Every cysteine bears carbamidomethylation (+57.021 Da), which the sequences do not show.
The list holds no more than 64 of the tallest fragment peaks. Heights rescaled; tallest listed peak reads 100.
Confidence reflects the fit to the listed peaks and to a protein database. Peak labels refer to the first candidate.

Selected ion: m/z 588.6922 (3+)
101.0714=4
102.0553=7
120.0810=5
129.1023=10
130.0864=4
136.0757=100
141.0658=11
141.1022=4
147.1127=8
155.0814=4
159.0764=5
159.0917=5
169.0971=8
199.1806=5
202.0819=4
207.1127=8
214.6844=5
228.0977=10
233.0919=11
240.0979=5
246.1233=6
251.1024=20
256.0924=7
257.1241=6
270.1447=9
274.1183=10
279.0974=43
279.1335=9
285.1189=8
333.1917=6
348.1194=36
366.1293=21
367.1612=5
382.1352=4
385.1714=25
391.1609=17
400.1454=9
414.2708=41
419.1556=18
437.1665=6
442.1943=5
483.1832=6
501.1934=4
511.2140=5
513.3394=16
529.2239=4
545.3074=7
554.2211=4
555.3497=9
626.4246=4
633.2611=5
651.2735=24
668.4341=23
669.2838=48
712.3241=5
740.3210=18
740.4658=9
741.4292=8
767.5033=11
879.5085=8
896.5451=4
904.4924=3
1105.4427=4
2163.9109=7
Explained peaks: 101.07: imm. Q | 102.06: imm. E | 129.10: y1-H2O | 130.09: y1-NH3 | 147.11: y1 | 414.27: y4 | 513.34: y5 | 555.35: b5 | 626.42: y6 | 668.43: b6 | 740.47: y7 | 767.50: b7 | 896.55: b8
Proposed peptide: KIVDVLVEQNIVPGIK, very strong, 99%
PTMs: none | Molecular formula: C81H142N20O23 | Monoisotopic mass: 1763.0557 Da | Explained intensity: 19% | Bonds covered: 9 of 15 | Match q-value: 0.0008 | Precursor neutral mass: 1763.055 Da

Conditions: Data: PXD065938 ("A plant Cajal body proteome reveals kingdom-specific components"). Organism(s): Nicotiana benthamiana. Conditions of this sample: material: leaf; extract: streptavidin-enriched biotinylated proteins; treatment: biotin labelling; method: Q Exactive HF, top7; pooled peak list. Digestion was done with trypsin. Processing: isotope clusters collapsed and converted to charge 1; other peaks left as measured.